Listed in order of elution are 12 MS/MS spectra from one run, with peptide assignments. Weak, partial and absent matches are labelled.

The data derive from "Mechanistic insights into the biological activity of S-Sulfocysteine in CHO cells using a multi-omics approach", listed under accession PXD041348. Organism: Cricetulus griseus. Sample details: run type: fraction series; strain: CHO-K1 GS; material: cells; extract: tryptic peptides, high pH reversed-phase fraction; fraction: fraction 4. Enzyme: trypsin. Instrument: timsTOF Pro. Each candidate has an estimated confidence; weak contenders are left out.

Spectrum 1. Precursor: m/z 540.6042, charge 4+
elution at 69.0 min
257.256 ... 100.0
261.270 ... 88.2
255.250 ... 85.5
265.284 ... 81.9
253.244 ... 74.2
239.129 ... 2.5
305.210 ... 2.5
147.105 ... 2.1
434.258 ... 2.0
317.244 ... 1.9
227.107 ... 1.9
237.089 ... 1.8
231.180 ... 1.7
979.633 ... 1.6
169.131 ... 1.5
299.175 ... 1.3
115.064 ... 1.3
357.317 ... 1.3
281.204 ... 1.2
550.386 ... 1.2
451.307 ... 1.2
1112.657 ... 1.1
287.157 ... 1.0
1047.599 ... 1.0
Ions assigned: 550.386 y(2) +VK[TMTpro], 434.258 b(1) +[TMTpro]-E
Sequences that fit: {"[TMTpro]-EK[TMTpro]K[TMTpro]PVDVK[TMTpro]": 0.90}
Chemical formula: C74[13C]28H175N15[15N]8O25

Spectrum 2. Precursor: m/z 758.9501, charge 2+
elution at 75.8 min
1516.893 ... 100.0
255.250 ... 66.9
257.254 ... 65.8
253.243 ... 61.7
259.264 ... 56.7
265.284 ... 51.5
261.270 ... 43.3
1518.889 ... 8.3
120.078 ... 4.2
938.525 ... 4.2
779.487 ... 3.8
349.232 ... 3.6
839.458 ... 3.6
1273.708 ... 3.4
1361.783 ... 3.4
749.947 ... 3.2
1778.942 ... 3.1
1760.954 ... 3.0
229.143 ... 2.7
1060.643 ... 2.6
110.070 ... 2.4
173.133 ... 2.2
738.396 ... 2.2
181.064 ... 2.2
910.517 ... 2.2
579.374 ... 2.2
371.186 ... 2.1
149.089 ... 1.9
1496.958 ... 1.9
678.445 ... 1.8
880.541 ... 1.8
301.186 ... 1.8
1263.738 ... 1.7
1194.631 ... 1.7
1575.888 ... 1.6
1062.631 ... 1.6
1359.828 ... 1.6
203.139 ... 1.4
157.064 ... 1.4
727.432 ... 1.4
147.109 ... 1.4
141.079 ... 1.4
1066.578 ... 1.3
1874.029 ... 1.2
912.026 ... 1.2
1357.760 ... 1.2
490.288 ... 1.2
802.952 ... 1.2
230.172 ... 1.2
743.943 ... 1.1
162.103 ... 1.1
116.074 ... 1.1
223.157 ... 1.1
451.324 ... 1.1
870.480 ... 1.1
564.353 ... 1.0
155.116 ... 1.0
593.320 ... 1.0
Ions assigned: 451.324 y(1) +K[TMTpro], 579.374 y(2) +Q, 678.445 y(3) +V, 779.487 y(4) +T, 880.541 y(5) +T, 490.288 b(2) +[TMTpro]-GQ, 738.396 b(4) +FT, 839.458 b(5) +T, 938.525 b(6) +V, 1066.578 b(7) +Q, 749.947 parent-H2O(2+), 1516.893 parent, 120.078 imm. F
Sequences that fit: {"[TMTpro]-GQFTTVQK[TMTpro]": 0.90}
Chemical formula: C56[13C]14H115N13[15N]4O19

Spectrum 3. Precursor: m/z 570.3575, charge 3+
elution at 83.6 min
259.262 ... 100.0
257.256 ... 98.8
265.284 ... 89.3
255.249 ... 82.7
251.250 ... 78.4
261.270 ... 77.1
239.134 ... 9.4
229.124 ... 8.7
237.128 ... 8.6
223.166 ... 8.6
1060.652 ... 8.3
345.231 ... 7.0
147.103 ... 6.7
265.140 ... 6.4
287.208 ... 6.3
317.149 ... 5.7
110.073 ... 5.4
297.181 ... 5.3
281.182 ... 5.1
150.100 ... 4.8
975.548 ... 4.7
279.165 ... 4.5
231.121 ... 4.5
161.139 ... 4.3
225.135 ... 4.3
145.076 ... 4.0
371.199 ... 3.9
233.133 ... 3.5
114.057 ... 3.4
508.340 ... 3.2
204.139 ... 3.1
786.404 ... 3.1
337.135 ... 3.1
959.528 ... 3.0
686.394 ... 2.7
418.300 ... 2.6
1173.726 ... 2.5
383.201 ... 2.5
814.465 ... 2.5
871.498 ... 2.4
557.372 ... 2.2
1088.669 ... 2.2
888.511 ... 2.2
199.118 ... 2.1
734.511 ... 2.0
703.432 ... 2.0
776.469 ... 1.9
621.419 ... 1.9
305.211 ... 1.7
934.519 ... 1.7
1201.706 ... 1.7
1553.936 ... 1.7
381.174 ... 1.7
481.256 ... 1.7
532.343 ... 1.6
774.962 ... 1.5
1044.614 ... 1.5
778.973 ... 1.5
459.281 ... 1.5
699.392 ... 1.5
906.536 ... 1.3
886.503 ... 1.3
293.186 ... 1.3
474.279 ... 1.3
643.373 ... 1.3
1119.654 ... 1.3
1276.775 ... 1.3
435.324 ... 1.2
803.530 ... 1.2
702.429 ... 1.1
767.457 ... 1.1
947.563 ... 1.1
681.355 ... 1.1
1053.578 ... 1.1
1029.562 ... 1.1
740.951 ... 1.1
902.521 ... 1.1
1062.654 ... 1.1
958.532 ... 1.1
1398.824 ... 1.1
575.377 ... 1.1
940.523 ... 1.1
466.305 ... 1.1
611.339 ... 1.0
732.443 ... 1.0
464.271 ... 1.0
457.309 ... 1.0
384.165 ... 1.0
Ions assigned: 508.340 y(2) +GK[TMTpro], 621.419 y(3) +L, 734.511 y(4) +L, 418.300 b(1) +[TMTpro]-L, 703.432 b(3) +RE, 888.511 b(5) +QG, 975.548 b(6) +S, 1201.706 b(8) +LL, 803.530 y(5)-H2O, 557.372 b(2)-NH3, 814.465 b(4)-NH3, 871.498 b(5)-NH3, 958.532 b(6)-NH3, 305.211 whole tag
Sequences that fit: {"[TMTpro]-LREQGSLLGK[TMTpro]": 0.90}
Chemical formula: C63[13C]14H135N17[15N]4O21

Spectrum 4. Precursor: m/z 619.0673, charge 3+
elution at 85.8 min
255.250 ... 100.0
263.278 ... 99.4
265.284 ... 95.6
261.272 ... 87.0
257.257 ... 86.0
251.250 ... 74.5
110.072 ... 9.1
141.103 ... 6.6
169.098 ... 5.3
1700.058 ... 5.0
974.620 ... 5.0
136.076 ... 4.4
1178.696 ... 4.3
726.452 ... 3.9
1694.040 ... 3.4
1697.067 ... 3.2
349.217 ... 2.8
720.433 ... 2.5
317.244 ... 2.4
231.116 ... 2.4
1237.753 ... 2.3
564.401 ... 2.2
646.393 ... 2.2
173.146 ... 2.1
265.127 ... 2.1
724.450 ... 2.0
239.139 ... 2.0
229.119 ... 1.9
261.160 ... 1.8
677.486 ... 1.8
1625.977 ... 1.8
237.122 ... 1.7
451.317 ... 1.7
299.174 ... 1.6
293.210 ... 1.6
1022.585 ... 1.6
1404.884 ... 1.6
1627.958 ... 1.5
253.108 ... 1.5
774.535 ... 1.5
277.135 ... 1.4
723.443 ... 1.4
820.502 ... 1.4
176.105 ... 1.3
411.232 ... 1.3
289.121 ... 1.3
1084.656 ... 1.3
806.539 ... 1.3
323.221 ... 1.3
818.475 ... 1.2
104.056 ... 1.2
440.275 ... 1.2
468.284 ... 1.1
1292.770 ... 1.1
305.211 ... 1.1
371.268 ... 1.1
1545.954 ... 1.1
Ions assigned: 451.317 y(1) +K[TMTpro], 564.401 y(2) +L, 677.486 y(3) +L, 806.539 y(4) +E, 974.620 y(6) +PA, 1178.696 b(6), 646.393 b(7)(2+) +L, 1404.884 b(8) +L, 305.211 whole tag
Sequences that fit: {"[TMTpro]-SGK[TMTpro]PAELLK[TMTpro]": 0.75, "[TMTpro]-PGSAK[TMTpro]ELIK[TMTpro]": 0.15}

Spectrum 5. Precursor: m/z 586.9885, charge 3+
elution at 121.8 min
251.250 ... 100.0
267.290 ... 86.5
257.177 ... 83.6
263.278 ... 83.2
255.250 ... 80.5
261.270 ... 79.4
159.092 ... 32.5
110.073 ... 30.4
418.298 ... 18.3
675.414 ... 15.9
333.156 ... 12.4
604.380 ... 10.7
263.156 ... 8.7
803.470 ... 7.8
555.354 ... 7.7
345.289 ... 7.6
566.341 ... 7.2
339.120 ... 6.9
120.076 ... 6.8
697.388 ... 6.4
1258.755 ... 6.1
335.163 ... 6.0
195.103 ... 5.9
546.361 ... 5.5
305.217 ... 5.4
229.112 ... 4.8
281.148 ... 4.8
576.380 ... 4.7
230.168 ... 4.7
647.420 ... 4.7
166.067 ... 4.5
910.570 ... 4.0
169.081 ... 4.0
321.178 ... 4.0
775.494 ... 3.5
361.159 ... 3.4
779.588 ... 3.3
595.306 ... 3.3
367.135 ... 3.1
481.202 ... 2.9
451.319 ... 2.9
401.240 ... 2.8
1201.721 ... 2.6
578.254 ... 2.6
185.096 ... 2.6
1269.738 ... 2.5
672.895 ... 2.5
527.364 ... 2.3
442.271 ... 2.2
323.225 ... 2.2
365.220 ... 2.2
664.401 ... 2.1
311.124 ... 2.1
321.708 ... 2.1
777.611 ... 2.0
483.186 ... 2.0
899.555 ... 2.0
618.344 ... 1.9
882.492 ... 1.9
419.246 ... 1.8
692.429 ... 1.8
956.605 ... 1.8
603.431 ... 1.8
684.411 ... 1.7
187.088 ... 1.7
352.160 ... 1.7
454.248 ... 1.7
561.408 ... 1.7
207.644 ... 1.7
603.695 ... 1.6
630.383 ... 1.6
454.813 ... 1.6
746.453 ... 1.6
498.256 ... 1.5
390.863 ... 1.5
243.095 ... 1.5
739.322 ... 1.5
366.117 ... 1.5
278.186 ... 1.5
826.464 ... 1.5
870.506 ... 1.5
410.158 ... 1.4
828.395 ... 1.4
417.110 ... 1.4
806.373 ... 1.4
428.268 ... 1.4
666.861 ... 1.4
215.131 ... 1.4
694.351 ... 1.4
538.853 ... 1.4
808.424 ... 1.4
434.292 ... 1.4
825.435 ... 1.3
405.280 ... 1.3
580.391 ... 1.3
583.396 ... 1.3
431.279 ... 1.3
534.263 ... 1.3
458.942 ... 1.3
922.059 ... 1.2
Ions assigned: 451.319 y(1) +K[TMTpro], 566.341 y(2) +D, 697.388 y(3) +M, 825.435 y(4) +Q, 418.298 b(1) +[TMTpro]-L, 604.380 b(2) +W, 675.414 b(3) +A, 803.470 b(4) +Q, 434.292 y(1)-NH3, 808.424 y(4)-NH3, 534.263 y(6)-NH3(2+), 576.380 a(2), 647.420 a(3), 159.092 imm. W
Sequences that fit: {"[TMTpro]-LWAQMQMDK[TMTpro]": 0.90}
Chemical formula: C66[13C]14H129N15[15N]4O20S2; Taxon: Cricetulus griseus

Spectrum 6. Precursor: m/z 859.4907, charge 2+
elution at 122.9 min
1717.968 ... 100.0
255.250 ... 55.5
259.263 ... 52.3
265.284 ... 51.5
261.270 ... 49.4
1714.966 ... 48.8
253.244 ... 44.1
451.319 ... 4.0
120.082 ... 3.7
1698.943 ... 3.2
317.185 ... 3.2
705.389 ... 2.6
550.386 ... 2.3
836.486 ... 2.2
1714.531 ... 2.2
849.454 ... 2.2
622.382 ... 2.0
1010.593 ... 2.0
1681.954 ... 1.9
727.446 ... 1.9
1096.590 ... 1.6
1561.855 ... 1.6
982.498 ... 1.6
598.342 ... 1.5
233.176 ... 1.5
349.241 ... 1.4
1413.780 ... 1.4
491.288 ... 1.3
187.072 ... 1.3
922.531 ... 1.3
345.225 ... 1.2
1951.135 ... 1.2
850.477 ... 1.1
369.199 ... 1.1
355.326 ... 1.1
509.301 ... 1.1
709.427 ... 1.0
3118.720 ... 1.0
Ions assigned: 451.319 y(1) +K[TMTpro], 550.386 y(2) +V, 922.531 y(5) +GEW, 1096.590 y(7) +SS, 509.301 b(2) +[TMTpro]-GF, 622.382 b(3) +L, 709.427 b(4) +S, 982.498 b(7) +SGE, 491.288 b(2)-H2O, 850.477 parent-H2O(2+), 1717.968 parent, 120.082 imm. F
Sequences that fit: {"[TMTpro]-GFLSSGEWVK[TMTpro]": 0.90}
Chemical formula: C68[13C]14H126N14[15N]4O21

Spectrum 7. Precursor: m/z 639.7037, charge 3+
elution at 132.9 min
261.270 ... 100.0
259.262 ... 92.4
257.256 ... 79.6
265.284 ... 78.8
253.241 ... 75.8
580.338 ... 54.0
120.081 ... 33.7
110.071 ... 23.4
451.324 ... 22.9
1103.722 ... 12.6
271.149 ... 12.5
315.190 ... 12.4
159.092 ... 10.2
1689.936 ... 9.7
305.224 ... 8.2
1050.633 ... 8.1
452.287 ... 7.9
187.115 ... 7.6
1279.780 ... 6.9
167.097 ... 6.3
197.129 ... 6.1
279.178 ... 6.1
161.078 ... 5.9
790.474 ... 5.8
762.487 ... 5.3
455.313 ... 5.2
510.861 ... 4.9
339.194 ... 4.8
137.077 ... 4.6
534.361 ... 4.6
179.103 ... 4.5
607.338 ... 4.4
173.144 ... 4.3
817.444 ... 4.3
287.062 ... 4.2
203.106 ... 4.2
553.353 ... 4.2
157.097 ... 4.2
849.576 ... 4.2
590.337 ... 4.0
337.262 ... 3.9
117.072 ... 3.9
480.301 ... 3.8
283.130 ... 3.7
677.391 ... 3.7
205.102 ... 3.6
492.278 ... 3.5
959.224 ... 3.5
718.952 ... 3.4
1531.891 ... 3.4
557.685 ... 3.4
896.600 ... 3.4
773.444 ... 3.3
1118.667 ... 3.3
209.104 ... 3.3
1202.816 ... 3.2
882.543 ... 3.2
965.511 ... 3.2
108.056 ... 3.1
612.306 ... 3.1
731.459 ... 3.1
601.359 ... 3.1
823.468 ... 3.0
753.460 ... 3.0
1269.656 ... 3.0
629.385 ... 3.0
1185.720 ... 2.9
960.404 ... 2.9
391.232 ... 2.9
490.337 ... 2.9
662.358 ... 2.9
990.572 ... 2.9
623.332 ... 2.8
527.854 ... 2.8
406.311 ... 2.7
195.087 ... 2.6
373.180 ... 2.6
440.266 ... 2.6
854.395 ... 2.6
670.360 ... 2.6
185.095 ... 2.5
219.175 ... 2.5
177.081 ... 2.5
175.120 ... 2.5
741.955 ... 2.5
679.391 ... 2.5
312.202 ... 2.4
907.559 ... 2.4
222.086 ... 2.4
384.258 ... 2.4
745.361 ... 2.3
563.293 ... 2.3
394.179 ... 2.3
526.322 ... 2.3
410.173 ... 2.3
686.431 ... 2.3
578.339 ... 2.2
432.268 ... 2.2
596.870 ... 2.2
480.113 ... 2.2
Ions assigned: 580.338 b(2) +[TMTpro]-FQ, 677.391 b(3) +P, 790.474 b(4) +L, 773.444 b(4)-NH3, 120.081 imm. F
Sequences that fit: {"[TMTpro]-FQPLLTETMTK[TMTpro]": 0.90}
Chemical formula: C75[13C]14H147N15[15N]4O24S

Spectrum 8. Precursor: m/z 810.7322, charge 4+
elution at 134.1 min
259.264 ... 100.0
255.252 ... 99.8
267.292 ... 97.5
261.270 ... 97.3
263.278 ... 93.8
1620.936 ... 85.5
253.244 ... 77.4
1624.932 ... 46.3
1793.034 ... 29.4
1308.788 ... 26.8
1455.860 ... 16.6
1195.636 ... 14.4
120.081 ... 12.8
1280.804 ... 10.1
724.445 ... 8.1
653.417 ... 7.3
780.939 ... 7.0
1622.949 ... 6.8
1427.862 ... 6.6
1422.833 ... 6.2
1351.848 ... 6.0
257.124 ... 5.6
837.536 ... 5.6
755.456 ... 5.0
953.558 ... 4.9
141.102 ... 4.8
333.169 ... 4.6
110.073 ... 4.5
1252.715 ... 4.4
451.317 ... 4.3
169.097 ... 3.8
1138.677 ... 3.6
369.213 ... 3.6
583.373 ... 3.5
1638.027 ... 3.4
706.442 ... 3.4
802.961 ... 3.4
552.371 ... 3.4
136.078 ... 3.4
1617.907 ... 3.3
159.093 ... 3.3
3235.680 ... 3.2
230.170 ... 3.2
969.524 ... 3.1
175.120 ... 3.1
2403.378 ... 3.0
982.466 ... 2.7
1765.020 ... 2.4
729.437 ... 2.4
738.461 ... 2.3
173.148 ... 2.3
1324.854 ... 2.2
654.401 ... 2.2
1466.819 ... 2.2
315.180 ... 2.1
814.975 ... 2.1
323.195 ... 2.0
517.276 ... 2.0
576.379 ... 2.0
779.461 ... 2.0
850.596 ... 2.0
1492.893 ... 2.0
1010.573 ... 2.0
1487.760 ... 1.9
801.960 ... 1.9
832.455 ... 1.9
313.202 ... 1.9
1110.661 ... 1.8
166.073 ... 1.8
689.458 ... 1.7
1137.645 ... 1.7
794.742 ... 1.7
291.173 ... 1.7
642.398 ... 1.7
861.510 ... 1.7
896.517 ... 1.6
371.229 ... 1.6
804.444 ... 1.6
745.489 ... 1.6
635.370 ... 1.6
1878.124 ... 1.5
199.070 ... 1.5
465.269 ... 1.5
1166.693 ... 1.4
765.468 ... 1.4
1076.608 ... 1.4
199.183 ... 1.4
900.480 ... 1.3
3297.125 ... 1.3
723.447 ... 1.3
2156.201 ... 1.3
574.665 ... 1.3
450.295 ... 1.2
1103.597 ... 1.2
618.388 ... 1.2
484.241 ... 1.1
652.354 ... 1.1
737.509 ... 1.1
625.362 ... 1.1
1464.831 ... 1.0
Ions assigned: 451.317 y(1) +K[TMTpro], 552.371 y(2) +T, 653.417 y(3) +T, 724.445 y(4) +A, 837.536 y(5) +L, 1195.636 y(20)(2+), 737.509 b(1) +[TMTpro]-K[TMTpro], 850.596 b(2) +L, 583.373 b(5)(2+) +LSD, 1351.848 b(7) +SV, 755.456 b(9)(2+) +AS, 1624.932 b(10) +D, 861.510 b(11)(2+) +P, 1793.034 b(12) +A, 953.558 b(13)(2+) +I, 2403.378 b(17), 706.442 y(4)-H2O, 1076.608 y(7)-NH3, 618.388 b(6)-NH3(2+), 1492.893 b(9)-NH3, 1765.020 a(12)
Sequences that fit: {"[TMTpro]-K[TMTpro]LLSDSVASDPAILQQQLATTK[TMTpro]": 0.90}
Chemical formula: C125[13C]21H250N30[15N]6O44

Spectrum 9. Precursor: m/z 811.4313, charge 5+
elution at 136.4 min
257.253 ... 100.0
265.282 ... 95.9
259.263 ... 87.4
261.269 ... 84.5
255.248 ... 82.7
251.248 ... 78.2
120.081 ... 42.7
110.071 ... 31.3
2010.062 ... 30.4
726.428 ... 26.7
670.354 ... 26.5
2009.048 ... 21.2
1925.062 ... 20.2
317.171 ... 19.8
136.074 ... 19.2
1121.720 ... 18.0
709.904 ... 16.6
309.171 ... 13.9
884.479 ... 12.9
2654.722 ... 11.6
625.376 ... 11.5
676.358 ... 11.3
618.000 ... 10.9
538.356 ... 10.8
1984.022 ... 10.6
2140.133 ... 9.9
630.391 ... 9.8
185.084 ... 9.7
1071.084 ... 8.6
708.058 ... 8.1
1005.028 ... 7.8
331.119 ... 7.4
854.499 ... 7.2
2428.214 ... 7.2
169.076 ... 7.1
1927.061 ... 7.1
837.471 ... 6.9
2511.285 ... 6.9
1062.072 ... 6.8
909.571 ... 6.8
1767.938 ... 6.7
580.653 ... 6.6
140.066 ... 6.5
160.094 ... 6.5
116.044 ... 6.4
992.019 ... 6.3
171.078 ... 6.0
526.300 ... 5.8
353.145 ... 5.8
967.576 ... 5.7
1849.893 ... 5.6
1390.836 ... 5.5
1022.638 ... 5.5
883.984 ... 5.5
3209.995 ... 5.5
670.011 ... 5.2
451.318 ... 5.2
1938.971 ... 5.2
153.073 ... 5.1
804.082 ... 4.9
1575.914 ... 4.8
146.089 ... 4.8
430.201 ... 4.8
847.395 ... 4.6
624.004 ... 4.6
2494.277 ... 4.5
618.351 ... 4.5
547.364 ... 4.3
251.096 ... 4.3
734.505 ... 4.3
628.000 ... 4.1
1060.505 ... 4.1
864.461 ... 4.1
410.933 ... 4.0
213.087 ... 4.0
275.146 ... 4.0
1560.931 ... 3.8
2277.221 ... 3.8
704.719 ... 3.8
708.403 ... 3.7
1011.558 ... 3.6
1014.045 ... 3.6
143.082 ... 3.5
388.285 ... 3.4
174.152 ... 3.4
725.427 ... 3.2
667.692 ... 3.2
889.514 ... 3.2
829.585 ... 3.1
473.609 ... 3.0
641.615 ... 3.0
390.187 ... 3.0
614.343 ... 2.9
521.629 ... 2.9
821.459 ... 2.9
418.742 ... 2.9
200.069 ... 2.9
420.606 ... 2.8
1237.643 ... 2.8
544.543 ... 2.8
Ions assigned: 451.318 y(1) +K[TMTpro], 538.356 y(2) +S, 625.376 y(3) +S, 726.428 y(4) +T, 854.499 y(5) +Q, 967.576 y(6) +I, 909.571 b(3) +[TMTpro]-K[TMTpro]GD, 1022.638 b(4) +I, 1121.720 b(5) +V, 709.904 b(7)(2+) +HC[Carbamidomethyl], 473.609 b(7)(3+), 1767.938 b(9) +WY, 884.479 b(9)(2+), 1014.045 b(12)(2+) +TGT, 676.358 b(12)(3+), 2140.133 b(13) +L, 837.471 y(5)-NH3, 418.742 y(5)-H2O(2+), 2009.048 b(12)-H2O, 2010.062 b(12)-NH3, 1005.028 b(12)-H2O(2+), 1062.072 b(13)-NH3(2+), 110.071 imm. H, 120.081 imm. F, 136.074 imm. Y
Sequences that fit: {"[TMTpro]-K[TMTpro]GDIVHC[Carbamidomethyl]WYTGTLPDGTVFDTNIQTSSK[TMTpro]": 0.90}
Chemical formula: C162[13C]21H285N39[15N]6O55S; Taxon: Cricetulus griseus

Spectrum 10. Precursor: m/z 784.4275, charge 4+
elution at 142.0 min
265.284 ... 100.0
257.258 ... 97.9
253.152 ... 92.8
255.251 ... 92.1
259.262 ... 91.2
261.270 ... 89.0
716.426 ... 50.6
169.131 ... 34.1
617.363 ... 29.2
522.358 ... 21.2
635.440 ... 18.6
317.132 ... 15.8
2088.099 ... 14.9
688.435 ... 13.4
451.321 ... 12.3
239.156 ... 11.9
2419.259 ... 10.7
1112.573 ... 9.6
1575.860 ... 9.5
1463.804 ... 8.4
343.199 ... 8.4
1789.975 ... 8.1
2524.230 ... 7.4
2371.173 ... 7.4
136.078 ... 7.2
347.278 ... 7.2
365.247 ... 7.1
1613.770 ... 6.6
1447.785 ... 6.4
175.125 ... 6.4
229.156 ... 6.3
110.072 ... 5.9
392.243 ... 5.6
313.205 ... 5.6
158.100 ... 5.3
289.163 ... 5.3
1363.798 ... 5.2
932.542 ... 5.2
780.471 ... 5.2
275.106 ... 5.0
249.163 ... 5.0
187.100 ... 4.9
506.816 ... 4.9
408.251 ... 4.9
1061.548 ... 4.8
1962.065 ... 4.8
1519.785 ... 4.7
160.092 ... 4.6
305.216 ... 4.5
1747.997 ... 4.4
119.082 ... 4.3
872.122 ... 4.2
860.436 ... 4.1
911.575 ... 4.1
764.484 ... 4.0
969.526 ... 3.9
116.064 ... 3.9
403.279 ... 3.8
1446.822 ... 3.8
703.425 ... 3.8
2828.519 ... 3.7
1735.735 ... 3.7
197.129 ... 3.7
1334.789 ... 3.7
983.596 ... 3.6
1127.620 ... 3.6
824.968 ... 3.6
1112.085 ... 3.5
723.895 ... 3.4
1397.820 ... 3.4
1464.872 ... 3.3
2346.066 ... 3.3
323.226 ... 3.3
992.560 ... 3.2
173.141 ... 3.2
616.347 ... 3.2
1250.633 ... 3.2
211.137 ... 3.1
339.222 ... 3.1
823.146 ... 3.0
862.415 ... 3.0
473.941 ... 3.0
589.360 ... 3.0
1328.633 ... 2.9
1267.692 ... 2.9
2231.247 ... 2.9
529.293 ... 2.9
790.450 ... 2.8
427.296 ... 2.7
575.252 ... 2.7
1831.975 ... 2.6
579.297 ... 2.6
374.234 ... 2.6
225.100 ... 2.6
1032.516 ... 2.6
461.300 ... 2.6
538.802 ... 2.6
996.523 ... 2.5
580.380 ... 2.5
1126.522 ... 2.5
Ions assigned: 451.321 y(1) +K[TMTpro], 522.358 y(2) +A, 635.440 y(3) +L, 764.484 y(4) +E, 824.968 y(11)(2+), 1747.997 y(12) +V, 1962.065 y(14) +VD, 1061.548 y(15)(2+) +C[Carbamidomethyl], 1112.085 y(16)(2+) +T, 2419.259 y(18) +PV, 392.243 b(1) +[TMTpro]-S, 617.363 b(3) +PQ, 716.426 b(4) +V, 1789.975 b(13), 2088.099 b(16) +PSN, 2371.173 b(18) +PW, 1250.633 b(19)(2+) +E, 374.234 y(4)-NH3(2+), 932.542 y(5)-H2O, 616.347 y(8)-NH3(2+), 461.300 a(2), 589.360 a(3), 688.435 a(4), 305.216 whole tag
Sequences that fit: {"[TMTpro]-SPQVPVTC[Carbamidomethyl]VDVFRPSNPWELAK[TMTpro]": 0.99}
Chemical formula: C130[13C]14H226N32[15N]4O39S; Taxon: Cricetulus griseus

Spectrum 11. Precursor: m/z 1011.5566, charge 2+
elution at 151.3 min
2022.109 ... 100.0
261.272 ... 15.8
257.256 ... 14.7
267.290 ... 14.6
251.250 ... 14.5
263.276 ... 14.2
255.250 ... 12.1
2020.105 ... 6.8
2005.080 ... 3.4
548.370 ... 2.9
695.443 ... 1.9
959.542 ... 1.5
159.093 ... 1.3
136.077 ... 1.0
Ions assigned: 548.370 y(2) +PK[TMTpro], 695.443 y(3) +F, 2022.109 parent, 136.077 imm. Y, 159.093 imm. W
Sequences that fit: {"[TMTpro]-GWNFNYLQFPK[TMTpro]": 0.60}

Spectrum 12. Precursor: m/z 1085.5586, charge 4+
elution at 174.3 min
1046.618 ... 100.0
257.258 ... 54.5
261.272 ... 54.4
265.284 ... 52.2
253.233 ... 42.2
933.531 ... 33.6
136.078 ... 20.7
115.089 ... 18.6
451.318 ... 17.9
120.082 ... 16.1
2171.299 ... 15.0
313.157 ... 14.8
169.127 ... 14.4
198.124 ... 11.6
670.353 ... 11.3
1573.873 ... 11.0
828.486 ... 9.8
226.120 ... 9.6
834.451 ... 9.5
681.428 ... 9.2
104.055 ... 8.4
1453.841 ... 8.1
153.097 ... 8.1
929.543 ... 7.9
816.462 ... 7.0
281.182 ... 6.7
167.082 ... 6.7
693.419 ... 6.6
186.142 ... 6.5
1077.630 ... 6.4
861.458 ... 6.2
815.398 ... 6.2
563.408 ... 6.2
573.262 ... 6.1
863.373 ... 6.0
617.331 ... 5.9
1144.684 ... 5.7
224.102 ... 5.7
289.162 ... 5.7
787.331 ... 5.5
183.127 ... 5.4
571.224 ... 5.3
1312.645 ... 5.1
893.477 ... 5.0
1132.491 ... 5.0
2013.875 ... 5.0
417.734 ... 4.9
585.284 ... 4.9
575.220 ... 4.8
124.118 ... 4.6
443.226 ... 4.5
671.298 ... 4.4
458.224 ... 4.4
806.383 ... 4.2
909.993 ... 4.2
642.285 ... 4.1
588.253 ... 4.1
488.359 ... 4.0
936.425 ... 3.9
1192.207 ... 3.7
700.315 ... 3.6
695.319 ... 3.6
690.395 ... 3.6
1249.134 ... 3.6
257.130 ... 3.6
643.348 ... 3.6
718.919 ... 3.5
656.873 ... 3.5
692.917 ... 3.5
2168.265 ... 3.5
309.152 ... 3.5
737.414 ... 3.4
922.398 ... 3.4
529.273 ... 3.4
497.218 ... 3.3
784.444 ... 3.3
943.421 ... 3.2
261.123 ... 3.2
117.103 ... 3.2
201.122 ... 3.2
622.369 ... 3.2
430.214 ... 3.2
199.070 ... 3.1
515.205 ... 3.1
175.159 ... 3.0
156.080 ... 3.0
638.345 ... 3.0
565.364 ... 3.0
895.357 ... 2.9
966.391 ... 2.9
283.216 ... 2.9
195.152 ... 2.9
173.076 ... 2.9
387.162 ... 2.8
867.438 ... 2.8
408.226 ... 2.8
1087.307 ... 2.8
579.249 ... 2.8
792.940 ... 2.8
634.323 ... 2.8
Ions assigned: 451.318 y(1) +K[TMTpro], 681.428 y(3) +MV, 828.486 y(4) +F, 929.543 y(5) +T, 1573.873 y(11), 1312.645 y(22)(2+), 834.451 b(6), 933.531 b(7) +V, 1046.618 b(8) +I, 816.462 b(6)-H2O, 1453.841 b(12)-H2O, 670.353 int. PQISMI, 104.055 imm. M, 120.082 imm. F, 136.078 imm. Y
Sequences that fit: {"[TMTpro]-NVTASGVIPQISMIMGPC[Carbamidomethyl]AGGAVYSPALTDFTFMVK[TMTpro]": 0.90}
Chemical formula: C182[13C]14H314N42[15N]4O55S4